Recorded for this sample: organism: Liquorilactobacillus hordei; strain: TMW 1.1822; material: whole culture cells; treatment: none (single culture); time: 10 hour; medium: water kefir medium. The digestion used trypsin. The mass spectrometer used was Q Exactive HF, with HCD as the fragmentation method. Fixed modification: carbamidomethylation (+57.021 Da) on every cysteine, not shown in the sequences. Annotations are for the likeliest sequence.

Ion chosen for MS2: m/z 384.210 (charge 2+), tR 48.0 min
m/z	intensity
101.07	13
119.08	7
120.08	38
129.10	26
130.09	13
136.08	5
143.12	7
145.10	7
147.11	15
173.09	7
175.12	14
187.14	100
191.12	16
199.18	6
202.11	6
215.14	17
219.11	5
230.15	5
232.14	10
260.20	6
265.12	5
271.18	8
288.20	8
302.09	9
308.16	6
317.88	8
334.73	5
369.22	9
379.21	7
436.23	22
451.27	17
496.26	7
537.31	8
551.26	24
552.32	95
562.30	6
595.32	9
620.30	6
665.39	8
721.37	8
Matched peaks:
120.08,Imm-F
129.10,y1-H2O
130.09,y1-NH3
145.10,a2
147.11,y1
173.09,b2
496.26,y4
595.32,y5
Possible sequences:
  ATVMFAK (prob. 99%)
Formula: C35H58N8O9S
Share of listed intensity explained: 20%
Bond coverage: 3 of 6
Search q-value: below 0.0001
Observed mass: 766.405 Da
Residues whose order the peaks leave open: A1-T2, M4-A6